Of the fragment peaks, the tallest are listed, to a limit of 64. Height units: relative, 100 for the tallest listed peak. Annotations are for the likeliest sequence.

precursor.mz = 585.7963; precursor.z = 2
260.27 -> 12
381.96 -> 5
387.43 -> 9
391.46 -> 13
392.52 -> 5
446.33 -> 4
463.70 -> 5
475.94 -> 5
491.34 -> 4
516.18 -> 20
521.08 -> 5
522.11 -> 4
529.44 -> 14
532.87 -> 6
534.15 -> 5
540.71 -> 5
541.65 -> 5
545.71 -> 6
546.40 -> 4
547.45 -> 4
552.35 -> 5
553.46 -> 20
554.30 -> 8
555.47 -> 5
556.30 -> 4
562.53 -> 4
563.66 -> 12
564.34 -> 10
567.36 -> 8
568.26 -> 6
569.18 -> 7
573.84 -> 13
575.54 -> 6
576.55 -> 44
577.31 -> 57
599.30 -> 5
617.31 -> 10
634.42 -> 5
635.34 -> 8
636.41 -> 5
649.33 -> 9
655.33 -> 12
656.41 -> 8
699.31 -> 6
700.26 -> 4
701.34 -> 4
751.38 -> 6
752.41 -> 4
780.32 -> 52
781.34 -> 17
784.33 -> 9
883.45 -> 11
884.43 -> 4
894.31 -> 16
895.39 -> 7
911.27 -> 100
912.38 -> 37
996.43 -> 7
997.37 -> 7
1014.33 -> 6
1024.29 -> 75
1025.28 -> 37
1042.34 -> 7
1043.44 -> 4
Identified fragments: y2 (260.27), b4 (516.18), y4 (554.30), parent-H2O^2 (576.55), b5-H2O (599.30), b5 (617.31), y5 (655.33), b6 (780.32), b6+i (781.34), y6 (784.33), b7-NH3 (894.31), b7 (911.27), b7+i (912.38)
Top hit: RTEETYMLK (99%)
PTMs: none; Molecular formula: C50H83N13O17S; Monoisotopic mass: 1169.5751 Da; Precursor mass error: +2.6 ppm; Explained intensity: 41%; Bonds covered: 5 of 8; Protein: Peptidase M24 domain-containing protein (BEMITA_LOCUS7304, A0A9P0ADD1); Position in protein: 247-255; Organism: Bemisia tabaci; Measured neutral mass: 1169.578 Da; Residues the ladder does not order: R1-E3, L8-K9

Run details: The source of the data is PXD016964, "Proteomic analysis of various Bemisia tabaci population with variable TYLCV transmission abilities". Sample from Bemisia tabaci. The sample: material: whole adult insects; medium: cotton seedlings. Enzyme used for proteolysis: trypsin. Instrument used: LTQ Orbitrap Velos. Fragment m/z values are accurate only to about 0.5.